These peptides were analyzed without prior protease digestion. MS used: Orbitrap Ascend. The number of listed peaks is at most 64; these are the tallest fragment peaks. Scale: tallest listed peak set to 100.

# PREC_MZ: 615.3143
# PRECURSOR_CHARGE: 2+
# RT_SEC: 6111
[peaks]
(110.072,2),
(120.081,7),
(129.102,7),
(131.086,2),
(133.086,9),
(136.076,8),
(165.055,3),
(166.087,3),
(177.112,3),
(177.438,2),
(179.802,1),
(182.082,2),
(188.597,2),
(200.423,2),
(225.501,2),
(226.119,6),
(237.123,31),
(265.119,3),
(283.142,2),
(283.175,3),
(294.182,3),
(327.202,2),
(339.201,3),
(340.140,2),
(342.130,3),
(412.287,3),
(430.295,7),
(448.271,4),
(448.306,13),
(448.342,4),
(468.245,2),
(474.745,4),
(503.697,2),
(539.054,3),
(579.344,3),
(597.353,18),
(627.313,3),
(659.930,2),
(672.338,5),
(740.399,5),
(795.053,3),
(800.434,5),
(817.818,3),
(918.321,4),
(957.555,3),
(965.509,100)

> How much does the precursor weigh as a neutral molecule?
Applying (m/z − 1.00728) × 2 yields 1228.614 Da.

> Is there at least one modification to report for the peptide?
No.

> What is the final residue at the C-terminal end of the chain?
F = phenylalanine.

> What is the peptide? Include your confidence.
TYPQLEGFKF
Assignment confidence: very high
Could also be: none close

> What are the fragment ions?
{"166.09": "y1", "294.18": "y2", "627.31": "y5", "740.40": "y6", "965.51": "y8", "265.12": "b2", "474.75": "y8-NH3^2+", "237.12": "a2", "226.12": "internal PQ", "339.20": "internal PQL", "468.25": "internal PQLE", "672.34": "internal PQLEGF", "120.08": "imm(F)", "136.08": "imm(Y)"}

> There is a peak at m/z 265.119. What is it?
Ion b2 is the peak at m/z 265.119: the first 2 residues (TY), charge 1+.

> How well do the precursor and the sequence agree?
By calculation the m/z is 615.3137, which means an error of +1.0 ppm.